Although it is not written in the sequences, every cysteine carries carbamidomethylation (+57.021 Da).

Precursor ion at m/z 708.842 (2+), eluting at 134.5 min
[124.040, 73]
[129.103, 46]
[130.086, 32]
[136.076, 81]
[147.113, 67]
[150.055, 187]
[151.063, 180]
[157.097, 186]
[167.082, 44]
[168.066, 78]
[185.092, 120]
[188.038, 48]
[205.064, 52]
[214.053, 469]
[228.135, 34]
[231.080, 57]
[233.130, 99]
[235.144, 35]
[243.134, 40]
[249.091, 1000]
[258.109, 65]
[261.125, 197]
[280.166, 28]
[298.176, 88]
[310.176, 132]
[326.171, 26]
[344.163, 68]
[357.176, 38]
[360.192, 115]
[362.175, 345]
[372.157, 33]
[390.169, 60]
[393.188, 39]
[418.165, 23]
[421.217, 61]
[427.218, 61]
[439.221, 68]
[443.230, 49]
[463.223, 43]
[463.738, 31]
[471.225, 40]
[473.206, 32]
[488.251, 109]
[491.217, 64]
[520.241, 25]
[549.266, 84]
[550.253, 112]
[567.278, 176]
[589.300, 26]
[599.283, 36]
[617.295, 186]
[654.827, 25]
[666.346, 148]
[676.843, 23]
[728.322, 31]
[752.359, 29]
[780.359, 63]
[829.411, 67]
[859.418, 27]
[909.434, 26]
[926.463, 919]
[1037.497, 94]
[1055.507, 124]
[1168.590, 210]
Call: TM[Oxidation]LEPYVQEYK
Confidence in the match: 99%
Not ruled out: none in contention
Elemental formula: C64H97N13O21S | Theoretical neutral mass: 1415.6643 Da | Cleavages seen: 9 of 10 | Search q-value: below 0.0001 | Protein: Apolipoprotein A-Ib (apoa1b, A0A0R4IKF0) | Order not fixed by the main ion series: T1-M2
Ion assignments: 147.113 y1 | 310.176 y2 | 439.221 y3 | 567.278 y4 | 666.346 y5 | 829.411 y6 | 926.463 y7 | 463.738 y7++ | 1055.507 y8 | 1168.590 y9 | 249.091 b2 | 362.175 b3 | 491.217 b4 | 129.103 y1-H2O | 130.086 y1-NH3 | 549.266 y4-H2O | 550.253 y4-NH3 | 909.434 y7-NH3 | 1037.497 y8-H2O | 185.092 b2-CH4SO | 231.080 b2-H2O | 298.176 b3-CH4SO | 344.163 b3-H2O | 427.218 b4-CH4SO | 473.206 b4-H2O | 463.223 a4 | 676.843 precursor-CH4SO++ | 228.135 VQ internal | 233.130 M[Oxidation]L-CO internal | 243.134 LE internal | 258.109 QE internal | 261.125 M[Oxidation]L internal | 357.176 VQE internal | 360.192 PYV internal | 372.157 M[Oxidation]LE-H2O internal | 390.169 M[Oxidation]LE internal | 488.251 PYVQ internal | 520.241 YVQE internal | 617.295 PYVQE internal | 780.359 PYVQEY internal | 136.076 imm(Y)

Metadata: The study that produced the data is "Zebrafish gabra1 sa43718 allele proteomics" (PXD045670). Sampled organism(s): Danio rerio. Sample details: material: whole brain homogenate. Digested with trypsin. Spectra were acquired on Q Exactive.